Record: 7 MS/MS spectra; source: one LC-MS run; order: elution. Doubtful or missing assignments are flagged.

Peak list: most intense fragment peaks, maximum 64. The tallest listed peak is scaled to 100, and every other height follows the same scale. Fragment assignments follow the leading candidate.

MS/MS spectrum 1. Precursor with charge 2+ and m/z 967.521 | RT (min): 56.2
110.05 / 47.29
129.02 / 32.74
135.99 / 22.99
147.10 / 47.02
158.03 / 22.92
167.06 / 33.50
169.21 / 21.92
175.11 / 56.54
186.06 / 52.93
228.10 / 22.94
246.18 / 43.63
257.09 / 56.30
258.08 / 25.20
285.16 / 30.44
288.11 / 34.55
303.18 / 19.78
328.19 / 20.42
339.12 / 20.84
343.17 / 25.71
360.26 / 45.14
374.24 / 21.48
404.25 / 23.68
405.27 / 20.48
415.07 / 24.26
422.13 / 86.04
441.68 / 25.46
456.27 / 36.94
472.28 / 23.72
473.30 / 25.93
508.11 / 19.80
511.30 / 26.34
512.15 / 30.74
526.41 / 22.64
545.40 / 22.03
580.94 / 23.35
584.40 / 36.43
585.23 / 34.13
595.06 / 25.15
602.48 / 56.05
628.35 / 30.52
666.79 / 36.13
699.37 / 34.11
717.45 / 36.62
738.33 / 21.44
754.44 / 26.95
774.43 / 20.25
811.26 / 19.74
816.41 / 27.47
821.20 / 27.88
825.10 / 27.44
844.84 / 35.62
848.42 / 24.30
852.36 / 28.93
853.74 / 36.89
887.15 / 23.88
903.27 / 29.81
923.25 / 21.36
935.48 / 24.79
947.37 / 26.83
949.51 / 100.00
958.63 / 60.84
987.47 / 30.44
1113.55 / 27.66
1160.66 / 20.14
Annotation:
147.10  y1 +K
246.18  y2 +V
360.26  y3 +N
473.30  y4 +I
602.48  y5 +E
717.45  y6 +D
774.43  y7 +G
987.47  y9 +NV
285.16  b2 +VK(cam)
422.13  b3 +H
848.42  b7
1160.66  b10 +VNV
580.94  b10(2+)
129.02  y1-18
228.10  y2-18
343.17  y3-17
404.25  b3-18
257.09  a2
958.63  parent-18(2+)
110.05  immonium H
Peptide: VK(cam)HPSEIVNVGDEINVK, probability 60%; or VKH(cam)PSEIVNVGDEINVK, probability 15%
Measured neutral mass: 1933.027 Da

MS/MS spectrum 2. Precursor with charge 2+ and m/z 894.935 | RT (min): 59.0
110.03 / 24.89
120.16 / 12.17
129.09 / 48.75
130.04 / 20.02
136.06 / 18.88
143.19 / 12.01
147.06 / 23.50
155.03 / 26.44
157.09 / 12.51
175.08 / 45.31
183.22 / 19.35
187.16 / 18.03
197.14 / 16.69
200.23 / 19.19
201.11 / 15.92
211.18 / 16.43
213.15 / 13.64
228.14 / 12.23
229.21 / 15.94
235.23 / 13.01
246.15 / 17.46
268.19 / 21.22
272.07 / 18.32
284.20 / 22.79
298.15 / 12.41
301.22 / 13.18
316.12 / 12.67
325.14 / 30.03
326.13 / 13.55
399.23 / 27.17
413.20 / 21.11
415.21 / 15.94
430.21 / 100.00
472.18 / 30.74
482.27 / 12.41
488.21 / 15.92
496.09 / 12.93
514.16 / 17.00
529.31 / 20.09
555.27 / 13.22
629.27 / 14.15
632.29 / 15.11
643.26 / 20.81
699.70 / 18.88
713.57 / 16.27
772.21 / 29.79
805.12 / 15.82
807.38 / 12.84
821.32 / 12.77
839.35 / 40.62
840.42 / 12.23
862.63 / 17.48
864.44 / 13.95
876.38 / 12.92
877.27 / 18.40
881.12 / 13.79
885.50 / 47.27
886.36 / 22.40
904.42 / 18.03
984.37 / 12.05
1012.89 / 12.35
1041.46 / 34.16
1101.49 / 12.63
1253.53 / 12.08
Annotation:
175.08  y1 +R
246.15  y2 +A
430.21  y4 +PS
529.31  y5 +V
643.26  y6 +N
772.21  y7 +E
885.50  y8 +L
984.37  y9 +V
1041.46  y10 +G
284.20  b3 +(ac)-AGL
488.21  b5 +GM(ox)
805.12  b8 +MEG
904.42  b9 +V
157.09  y1-18
228.14  y2-18
316.12  y3-17
413.20  y4-17
143.19  a2
Peptide: (ac)-AGLGM(ox)MEGVLENVPSAR, probability 45%; or (ac)-AGLGMM(ox)EGVLENVPSAR, probability 40%
Measured neutral mass: 1787.855 Da

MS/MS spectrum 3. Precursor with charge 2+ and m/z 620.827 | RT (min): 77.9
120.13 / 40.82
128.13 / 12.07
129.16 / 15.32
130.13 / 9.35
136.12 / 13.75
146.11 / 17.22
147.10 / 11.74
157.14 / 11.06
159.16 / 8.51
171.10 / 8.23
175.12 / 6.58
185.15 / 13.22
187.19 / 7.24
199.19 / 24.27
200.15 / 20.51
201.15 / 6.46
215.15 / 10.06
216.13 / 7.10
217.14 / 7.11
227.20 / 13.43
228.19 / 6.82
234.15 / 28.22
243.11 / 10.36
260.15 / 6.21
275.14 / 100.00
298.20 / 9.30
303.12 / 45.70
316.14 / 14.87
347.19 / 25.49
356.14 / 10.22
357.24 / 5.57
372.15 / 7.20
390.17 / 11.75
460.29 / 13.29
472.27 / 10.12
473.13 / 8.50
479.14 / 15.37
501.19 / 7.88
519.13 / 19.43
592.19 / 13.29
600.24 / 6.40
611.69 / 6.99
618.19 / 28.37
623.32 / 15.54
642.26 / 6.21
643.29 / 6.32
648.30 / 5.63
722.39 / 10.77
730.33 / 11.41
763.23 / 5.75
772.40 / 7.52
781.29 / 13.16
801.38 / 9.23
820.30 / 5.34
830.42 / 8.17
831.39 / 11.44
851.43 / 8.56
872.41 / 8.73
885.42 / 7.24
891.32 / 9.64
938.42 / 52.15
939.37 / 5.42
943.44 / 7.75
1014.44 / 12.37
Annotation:
147.10  y1 +K
234.15  y2 +S
347.19  y3 +L
460.29  y4 +I
623.32  y5 +Y
722.39  y6 +V
851.43  y7 +E
938.42  y8 +S
303.12  b2 +(+26)-FE
390.17  b3 +S
519.13  b4 +E
618.19  b5 +V
781.29  b6 +Y
129.16  y1-18
217.14  y2-17
372.15  b3-18
501.19  b4-18
600.24  b5-18
763.23  b6-18
146.11  a1
275.14  a2
611.69  parent-18(2+)
120.13  immonium F
136.12  immonium Y
939.37  y8 M+1
Peptide: (+26)-FESEVYILSK, probability 85%
Modified residues: an acetaldehyde adduct on the N-terminus; Calculated monoisotopic mass: 1239.6387 Da; Backbone bonds with an ion: 8 of 9; Measured neutral mass: 1239.639 Da

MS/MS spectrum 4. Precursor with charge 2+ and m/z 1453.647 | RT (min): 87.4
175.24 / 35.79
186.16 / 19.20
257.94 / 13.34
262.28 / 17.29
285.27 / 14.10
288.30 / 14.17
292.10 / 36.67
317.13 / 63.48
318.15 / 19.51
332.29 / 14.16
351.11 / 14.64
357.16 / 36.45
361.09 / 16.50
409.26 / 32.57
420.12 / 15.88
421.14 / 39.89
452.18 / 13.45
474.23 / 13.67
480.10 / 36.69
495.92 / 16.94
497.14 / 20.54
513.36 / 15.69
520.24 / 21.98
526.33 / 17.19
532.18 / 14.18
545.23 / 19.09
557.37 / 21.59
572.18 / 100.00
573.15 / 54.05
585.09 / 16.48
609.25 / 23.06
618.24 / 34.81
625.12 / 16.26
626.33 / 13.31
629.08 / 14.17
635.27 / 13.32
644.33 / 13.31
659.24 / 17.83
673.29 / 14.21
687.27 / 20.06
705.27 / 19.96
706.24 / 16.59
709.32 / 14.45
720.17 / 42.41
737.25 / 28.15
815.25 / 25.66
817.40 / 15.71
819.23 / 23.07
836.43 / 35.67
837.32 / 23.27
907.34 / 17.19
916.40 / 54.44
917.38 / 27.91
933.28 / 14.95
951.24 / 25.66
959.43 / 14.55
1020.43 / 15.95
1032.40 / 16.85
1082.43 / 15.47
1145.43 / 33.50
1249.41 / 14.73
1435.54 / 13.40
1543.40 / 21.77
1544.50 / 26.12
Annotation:
175.24  y1 +R
262.28  y2 +S
409.26  y3 +F
572.18  y4 +Y
687.27  y5 +D
815.25  y6 +Q
916.40  y7 +T
1145.43  y9 +ND
1543.40  y12 +PWD
317.13  b3 +MGQ
480.10  b4 +Y
737.25  b6 +QE
836.43  b7 +V
951.24  b8 +D
1249.41  b11 +LQG
720.17  b6-17
819.23  b7-17
933.28  b8-18
452.18  a4
709.32  a6
837.32  b7 M+1
917.38  y7 M+1
1544.50  y12 M+1
Peptide: MGQYQEVDLQGIPWDNDTQDYFSR as its M+1 isotope, probability 98%
Modified residues: none; Calculated monoisotopic mass: 2904.2661 Da; Backbone bonds with an ion: 15 of 23; Protein: Uncharacterized protein (SPN3US_0008, G5DEA1); Taxon: Salmonella phage; Measured neutral mass: 2905.279 Da (M+1 peak)

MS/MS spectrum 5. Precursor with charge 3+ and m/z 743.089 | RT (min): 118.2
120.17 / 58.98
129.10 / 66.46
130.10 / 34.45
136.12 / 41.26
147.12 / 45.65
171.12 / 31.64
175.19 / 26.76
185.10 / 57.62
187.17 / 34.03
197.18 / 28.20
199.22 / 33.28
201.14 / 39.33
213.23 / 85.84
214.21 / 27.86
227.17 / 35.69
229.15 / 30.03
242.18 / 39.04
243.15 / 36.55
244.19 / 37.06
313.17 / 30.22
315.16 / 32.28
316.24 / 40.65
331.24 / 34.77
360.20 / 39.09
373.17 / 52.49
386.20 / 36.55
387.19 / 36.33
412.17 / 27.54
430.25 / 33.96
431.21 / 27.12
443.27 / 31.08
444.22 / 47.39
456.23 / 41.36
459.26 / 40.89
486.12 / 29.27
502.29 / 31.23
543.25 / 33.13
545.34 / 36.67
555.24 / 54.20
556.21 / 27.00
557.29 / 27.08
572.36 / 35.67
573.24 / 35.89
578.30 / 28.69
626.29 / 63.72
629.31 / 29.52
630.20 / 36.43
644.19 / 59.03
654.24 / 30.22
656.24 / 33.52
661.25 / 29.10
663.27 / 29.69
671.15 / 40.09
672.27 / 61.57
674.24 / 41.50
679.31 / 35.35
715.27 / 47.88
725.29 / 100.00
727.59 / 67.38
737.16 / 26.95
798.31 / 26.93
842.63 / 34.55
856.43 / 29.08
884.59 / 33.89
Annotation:
175.19  y1 +R
573.24  y5
672.27  y6 +V
229.15  b2 +EV
644.19  b12(2+)
661.25  y18-18(3+)
201.14  a2
737.16  parent-18(3+)
Peptide: EVRELMASLGVTRLVDLIGR, probability 60%
Measured neutral mass: 2226.245 Da

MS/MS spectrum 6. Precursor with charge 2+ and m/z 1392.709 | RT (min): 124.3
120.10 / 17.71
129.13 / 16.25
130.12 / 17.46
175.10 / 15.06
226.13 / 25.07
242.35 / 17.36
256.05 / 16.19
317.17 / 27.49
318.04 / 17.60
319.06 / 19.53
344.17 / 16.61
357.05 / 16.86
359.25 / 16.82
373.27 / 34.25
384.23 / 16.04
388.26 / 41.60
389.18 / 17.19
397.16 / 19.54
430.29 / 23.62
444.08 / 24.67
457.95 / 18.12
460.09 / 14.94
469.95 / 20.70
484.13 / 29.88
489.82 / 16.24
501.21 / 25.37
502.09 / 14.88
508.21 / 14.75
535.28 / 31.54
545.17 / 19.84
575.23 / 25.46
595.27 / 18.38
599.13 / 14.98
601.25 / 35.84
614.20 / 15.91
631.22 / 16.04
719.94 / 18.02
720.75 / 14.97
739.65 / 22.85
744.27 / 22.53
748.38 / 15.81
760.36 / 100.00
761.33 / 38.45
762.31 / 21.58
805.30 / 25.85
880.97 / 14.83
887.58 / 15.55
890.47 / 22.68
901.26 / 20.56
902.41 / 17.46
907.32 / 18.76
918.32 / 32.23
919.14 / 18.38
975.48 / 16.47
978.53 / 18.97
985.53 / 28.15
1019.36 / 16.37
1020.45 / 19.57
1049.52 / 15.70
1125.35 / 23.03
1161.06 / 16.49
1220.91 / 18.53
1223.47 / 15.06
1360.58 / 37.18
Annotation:
317.17  y3 +GIK
388.26  y4 +A
535.28  y5 +F
760.36  y7 +PQ
907.32  y8 +M(ox)
978.53  y9 +A
1049.52  y10 +A
1220.91  y22(2+)
344.17  b3 +EVD
631.22  b5 +WT
1223.47  b10
129.13  y1-18
130.12  y1-17
120.10  immonium F
761.33  y7 M+1
Peptide: EVDWTQLDHVIDAVIAAM(ox)PQFAGIK as its M+1 isotope, probability 90%
Modified residues: oxidation on M18; Calculated monoisotopic mass: 2782.4000 Da; Backbone bonds with an ion: 10 of 24; Measured neutral mass: 2783.403 Da (M+1 peak)

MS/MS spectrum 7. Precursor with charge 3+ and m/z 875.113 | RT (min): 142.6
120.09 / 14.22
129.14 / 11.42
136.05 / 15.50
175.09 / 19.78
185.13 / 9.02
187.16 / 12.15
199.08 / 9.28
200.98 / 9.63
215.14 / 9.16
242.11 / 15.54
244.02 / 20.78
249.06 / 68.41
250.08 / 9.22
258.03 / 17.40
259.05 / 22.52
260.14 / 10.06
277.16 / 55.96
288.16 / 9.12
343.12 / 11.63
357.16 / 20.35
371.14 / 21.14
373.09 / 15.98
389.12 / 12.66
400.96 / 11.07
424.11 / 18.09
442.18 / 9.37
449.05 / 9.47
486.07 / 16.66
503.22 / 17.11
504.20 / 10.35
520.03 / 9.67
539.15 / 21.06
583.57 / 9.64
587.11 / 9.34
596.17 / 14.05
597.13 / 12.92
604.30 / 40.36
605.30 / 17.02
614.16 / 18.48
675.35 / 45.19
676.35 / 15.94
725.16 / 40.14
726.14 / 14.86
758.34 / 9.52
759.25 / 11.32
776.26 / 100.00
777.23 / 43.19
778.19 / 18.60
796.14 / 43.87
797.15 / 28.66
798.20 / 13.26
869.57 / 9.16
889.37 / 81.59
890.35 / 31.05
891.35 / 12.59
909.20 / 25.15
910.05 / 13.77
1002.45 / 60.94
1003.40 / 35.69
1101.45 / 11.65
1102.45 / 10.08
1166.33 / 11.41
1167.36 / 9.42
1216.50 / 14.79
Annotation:
175.09  y1 +R
288.16  y2 +L
389.12  y3 +T
503.22  y4 +N
604.30  y5 +T
675.35  y6 +A
776.26  y7 +T
889.37  y8 +I
1002.45  y9 +L
1101.45  y10 +V
277.16  b2 +(ac)-AY
424.11  b3 +F
539.15  b4 +D
596.17  b5 +G
725.16  b6 +E
796.14  b7 +A
909.20  b8 +I
1166.33  b10 +QE
371.14  y3-18
758.34  y7-18
259.05  b2-18
249.06  a2
120.09  immonium F
136.05  immonium Y
605.30  y5 M+1
676.35  y6 M+1
726.14  b6 M+1
777.23  y7 M+1
797.15  b7 M+1
890.35  y8 M+1
910.05  b8 M+1
1003.40  y9 M+1
1102.45  y10 M+1
1167.36  b10 M+1
Peptide: (ac)-AYFDGEAIQELQDVLITATNTLR, probability 85%
Modified residues: acetylation on the N-terminus; Calculated monoisotopic mass: 2622.3177 Da; Backbone bonds with an ion: 18 of 22; Protein: Uncharacterized protein (SPN3US_0249, G5DEZ2); Taxon: Salmonella phage; Measured neutral mass: 2622.317 Da

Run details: The sample was prepared from Salmonella phage SPN3US. The sample: material: cells; medium: M9CA medium with glucose. Proteins were digested with trypsin. What were the spectra measured on? Orbitrap Fusion Lumos. Fragment tolerance: 0.5 m/z.